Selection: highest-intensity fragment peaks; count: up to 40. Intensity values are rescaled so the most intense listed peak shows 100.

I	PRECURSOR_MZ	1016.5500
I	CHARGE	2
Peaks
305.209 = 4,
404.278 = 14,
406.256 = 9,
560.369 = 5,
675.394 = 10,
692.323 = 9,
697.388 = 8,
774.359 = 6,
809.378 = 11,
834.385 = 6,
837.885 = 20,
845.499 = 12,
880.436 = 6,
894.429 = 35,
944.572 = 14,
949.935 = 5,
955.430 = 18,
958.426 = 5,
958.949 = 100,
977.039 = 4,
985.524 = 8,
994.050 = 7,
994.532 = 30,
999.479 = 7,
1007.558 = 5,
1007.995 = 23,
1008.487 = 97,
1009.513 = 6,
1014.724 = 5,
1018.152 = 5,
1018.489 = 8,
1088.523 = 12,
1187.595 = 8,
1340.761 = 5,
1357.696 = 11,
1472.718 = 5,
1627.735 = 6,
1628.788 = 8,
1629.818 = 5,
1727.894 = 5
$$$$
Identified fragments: 692.32 is y6 | 1088.52 is y10 | 1187.60 is y11 +V | 1357.70 is y13 +AV | 1472.72 is y14 +D | 1628.79 is y16 +GV | 404.28 is b1 +[iTRAQ8plex]-V | 560.37 is b3 +GV | 675.39 is b4 +D | 845.50 is b6 +AV | 944.57 is b7 +V | 1340.76 is b11 | 999.48 is y9-H2O | 1007.56 is precursor-H2O²⁺ | 305.21 is intact tag
Best hit: [iTRAQ8plex]-VGVDAVVAPLDTDETAR
Match confidence: high
Modifications: an iTRAQ 8-plex tag on the N-terminus
Calculated monoisotopic mass: 2031.0791 Da
Intensity explained: 23%
Backbone bonds with an ion: 6 of 16
Observed mass: 2031.085 Da

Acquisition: Taxon: Phaeodactylum tricornutum. Enzyme: trypsin. Acquisition was done on LTQ Orbitrap Velos.